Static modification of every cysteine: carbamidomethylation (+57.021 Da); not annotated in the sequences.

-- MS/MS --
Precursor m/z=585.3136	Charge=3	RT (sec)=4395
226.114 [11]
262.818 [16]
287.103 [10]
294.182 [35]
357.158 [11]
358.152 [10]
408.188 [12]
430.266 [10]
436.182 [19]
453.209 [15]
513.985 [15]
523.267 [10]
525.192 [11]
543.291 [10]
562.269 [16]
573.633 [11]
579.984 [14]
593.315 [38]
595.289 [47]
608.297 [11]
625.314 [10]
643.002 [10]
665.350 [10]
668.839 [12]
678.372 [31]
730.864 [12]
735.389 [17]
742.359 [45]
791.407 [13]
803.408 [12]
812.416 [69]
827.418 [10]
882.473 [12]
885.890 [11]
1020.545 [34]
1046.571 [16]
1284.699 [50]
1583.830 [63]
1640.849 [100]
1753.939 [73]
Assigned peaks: y2 (294.18), y4 (595.29), y5 (742.36), y9(2+) (593.32), y10 (1284.70), y11(2+) (678.37), y12(2+) (735.39), y13 (1583.83), y14 (1640.85), y14-17(2+) (812.42), b5-17 (453.21), b9-17 (882.47), precursor (1753.94), int VTTK (430.27), int LFWD (562.27)
Putative peptide: LGNNAVTTKLFWDKF (confident, 99%)
Precursor error: -0.5 ppm
Intensity explained: 66%
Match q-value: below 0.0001
From protein: RagB/SusD domain protein (Fjoh_0404, A5FMX2)
Organism: Flavobacterium johnsoniae
Neutral mass: 1752.919 Da
Residues whose order the peaks leave open: T7-L10, W12-D13, K14-F15

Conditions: Taxonomy: Flavobacterium johnsoniae. Enzyme used for proteolysis: trypsin. For these measurements the instrument was timsTOF Pro.